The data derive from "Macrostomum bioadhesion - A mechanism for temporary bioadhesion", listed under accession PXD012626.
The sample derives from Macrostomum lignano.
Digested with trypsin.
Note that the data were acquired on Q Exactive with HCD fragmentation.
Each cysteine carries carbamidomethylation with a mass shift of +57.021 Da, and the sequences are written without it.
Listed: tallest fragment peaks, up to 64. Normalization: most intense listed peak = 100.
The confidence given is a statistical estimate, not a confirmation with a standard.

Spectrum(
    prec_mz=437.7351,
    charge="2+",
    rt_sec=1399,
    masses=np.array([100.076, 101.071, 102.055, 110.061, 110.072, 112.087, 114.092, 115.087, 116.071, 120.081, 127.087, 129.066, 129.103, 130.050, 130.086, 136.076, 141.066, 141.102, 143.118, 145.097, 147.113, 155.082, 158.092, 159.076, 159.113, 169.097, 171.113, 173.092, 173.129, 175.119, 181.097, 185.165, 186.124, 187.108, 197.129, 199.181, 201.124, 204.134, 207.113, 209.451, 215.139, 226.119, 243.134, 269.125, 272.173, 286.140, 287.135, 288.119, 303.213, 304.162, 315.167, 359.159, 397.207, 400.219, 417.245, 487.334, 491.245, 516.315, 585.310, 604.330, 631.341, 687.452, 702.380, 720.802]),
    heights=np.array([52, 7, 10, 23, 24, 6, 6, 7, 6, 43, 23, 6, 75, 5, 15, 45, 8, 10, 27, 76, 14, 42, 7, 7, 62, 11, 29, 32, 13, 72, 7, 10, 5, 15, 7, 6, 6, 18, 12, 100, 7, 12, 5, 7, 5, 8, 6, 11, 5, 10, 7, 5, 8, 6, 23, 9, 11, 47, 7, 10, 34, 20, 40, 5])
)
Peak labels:
- 145.097: a2
- 175.119: y1
- 516.315: y4
- 155.082: b2-H2O
- 702.380: y6
- 631.341: y5
- 173.092: b2
- 417.245: y3
- 226.119: b3-H2O
- 288.119: TAD internal
- 102.055: imm. E
- 304.162: y2
- 286.140: ADV internal
- 158.092: y1-NH3
- 287.135: y2-NH3
- 400.219: y3-NH3
- 112.087: imm. R-NH3
- 359.159: b4
Call: ATADVLER
Posterior probability: 0.99
Lower-ranked matches: none found
Elemental formula: C36H63N11O14; Calculated monoisotopic mass: 873.4556 Da; Error: +0.1 ppm; Intensity explained: 36%; Stretches of unproven order: A1-T2